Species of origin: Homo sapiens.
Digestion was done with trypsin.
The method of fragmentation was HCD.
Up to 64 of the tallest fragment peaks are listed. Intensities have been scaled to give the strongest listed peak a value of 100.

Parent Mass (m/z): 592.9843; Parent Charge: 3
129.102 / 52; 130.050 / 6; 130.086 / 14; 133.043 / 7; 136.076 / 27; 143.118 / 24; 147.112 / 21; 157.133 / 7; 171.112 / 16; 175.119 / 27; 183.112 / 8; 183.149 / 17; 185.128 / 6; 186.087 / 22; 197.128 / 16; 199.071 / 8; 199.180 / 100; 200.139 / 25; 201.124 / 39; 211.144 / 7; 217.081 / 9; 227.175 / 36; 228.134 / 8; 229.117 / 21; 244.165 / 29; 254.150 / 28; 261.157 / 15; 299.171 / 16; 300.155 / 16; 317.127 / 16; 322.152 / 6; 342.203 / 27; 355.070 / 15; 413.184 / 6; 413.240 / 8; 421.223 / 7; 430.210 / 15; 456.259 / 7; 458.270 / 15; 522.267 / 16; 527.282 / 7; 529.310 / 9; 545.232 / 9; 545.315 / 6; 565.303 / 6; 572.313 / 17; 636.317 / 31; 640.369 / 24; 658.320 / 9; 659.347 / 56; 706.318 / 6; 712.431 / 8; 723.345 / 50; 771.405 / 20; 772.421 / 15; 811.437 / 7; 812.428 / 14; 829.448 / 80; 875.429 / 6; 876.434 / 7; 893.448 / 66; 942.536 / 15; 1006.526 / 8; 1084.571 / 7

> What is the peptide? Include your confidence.
ILDIANMLGLSNTVM(+15.99)R, very high

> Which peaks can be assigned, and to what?
y1	175.119
a2	199.180
b2	227.175
internal-IAN	299.171
internal-DIA	300.155
internal-ANM	317.127
y2	322.152
b3	342.203
internal-LDIA	413.240
y3	421.223
internal-IANM	430.210
y4-CH4SO	458.270
y4	522.267
y5-CH4SO	572.313
y5	636.317
b6	640.369
y6-CH4SO	659.347
y6-NH3	706.318
y6	723.345
b7	771.405
y8-CH4SO	829.448
y8-H2O	875.429
y8-NH3	876.434
y8	893.448
y9-CH4SO	942.536
y9	1006.526

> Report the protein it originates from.
Golgi SNAP receptor complex member 2 (GOSR2, O14653), residues 165 to 180.